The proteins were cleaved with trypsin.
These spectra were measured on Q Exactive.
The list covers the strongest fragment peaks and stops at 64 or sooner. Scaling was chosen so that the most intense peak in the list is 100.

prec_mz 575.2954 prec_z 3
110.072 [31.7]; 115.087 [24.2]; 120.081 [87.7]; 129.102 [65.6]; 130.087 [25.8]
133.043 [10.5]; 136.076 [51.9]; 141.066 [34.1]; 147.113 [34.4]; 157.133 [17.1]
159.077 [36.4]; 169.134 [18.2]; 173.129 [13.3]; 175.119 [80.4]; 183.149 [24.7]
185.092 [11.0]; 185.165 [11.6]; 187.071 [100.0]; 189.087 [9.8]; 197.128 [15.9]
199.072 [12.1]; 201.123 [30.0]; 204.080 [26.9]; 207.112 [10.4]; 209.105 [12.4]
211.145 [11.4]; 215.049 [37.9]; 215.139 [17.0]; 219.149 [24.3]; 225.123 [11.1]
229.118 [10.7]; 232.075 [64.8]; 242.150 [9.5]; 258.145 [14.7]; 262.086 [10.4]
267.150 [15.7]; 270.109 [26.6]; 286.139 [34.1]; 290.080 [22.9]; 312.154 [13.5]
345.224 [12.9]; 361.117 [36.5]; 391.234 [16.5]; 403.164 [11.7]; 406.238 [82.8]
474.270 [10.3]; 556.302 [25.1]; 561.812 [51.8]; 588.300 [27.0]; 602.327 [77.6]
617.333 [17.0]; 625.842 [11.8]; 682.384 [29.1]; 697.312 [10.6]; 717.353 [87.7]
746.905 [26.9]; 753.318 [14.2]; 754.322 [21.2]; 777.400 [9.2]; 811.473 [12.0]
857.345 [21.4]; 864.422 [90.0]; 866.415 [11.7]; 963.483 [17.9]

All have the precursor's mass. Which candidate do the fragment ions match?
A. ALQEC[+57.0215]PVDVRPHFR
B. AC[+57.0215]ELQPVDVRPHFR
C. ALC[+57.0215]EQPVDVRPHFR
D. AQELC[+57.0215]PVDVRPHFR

B.

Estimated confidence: almost certain
Peak identities: 110.07 imm. H | 120.08 imm. F | 133.04 imm. C(cam) | 175.12 y1 | 204.08 a2 | 232.08 b2 | 312.15 internal-PVD | 361.12 b3 | 403.16 internal-C[+57.0215]EL | 406.24 y6^2 | 556.30 y4 | 561.81 y9^2 | 617.33 y10-NH3^2 | 625.84 y10^2 | 682.38 y11^2 | 746.91 y12^2 | 811.47 y6
Apparently also in the isolation window: GEVFDGAEAVR (2+, m/z 575.28): 187.07 b2 | 286.14 b3 | 345.22 y3 | 474.27 y4 | 602.33 y6 | 717.35 y7 | 864.42 y8